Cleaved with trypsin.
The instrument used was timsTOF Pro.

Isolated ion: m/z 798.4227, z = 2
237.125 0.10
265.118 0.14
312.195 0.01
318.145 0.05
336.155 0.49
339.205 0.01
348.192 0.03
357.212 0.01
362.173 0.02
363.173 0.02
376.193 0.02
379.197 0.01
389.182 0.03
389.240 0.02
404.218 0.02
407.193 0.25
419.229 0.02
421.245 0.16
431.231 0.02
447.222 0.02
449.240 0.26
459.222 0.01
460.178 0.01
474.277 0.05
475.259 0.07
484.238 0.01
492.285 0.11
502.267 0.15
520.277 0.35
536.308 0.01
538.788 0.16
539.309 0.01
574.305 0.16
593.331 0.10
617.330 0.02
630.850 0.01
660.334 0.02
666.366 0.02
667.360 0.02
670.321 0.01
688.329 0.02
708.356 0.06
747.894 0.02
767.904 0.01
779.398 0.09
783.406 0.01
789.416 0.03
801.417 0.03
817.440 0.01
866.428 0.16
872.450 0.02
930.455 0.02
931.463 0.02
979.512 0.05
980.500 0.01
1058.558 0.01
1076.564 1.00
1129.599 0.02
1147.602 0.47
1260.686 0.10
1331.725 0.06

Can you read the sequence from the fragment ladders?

The 2+ precursor at m/z 798.4227 corresponds to a neutral mass of 1594.831 Da.

y-ion ladder, read starting at the C-terminus, from H2O plus a proton (19.018):
y ion 389.240: +370.222 = an unresolved gap
y ion 536.308: +147.068 = F
y ion 593.331: +57.023 = G
y ion 708.356: +115.025 = D
y ion 779.398: +71.042 = A
y ion 866.428: +87.030 = S
y ion 979.512: +113.084 = L/I
y ion 1076.564: +97.052 = P
y ion 1147.602: +71.038 = A
y ion 1260.686: +113.084 = L/I
y ion 1331.725: +71.039 = A
Delta (MH+ - last y): 264.11 = a gap (could be T + Y, in either order)

b ions read from the N-terminal end; the starting point is a proton (1.007):
b2 265.118: +264.111 = a gap (could be T + Y, in either order)
b3 336.155: +71.037 = A
b4 449.240: +113.085 = L/I
b5 520.277: +71.037 = A
b6 617.330: +97.053 = P
b8 817.440: +200.110 = a gap (could be L/I + S, or T + V, in either order)

That gives [gap 264.111]ALAPLSADGF[gap 370.222]; these steps do not settle the rest. I and L are not distinguished.

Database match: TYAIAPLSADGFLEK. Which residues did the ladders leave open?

264.111 Da is TY, whose residues add up to 264.111.
370.222 Da is LEK, whose residues add up to 370.222.
The whole peptide comes to 1594.824 Da, against 1594.831 measured.

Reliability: 99%
Peak identities: {"y3": 389.240, "y4": 536.308, "y5": 593.331, "y6": 708.356, "y7": 779.398, "y8": 866.428, "y9": 979.512, "y10": 1076.564, "y10++": 538.788, "y11": 1147.602, "y11++": 574.305, "y12": 1260.686, "y12++": 630.850, "y13": 1331.725, "y13++": 666.366, "y14++": 747.894, "b2": 265.118, "b3": 336.155, "b4": 449.240, "b5": 520.277, "b6": 617.330, "b8": 817.440, "y10-H2O": 1058.558, "y11-H2O": 1129.599, "b3-H2O": 318.145, "b4-H2O": 431.231, "b5-H2O": 502.267, "a2": 237.125, "a4": 421.245, "a5": 492.285, "precursor-H2O++": 789.416, "internal-YAI": 348.192, "internal-YAIA": 419.229, "internal-GFLE": 447.222, "internal-PLSAD": 484.238}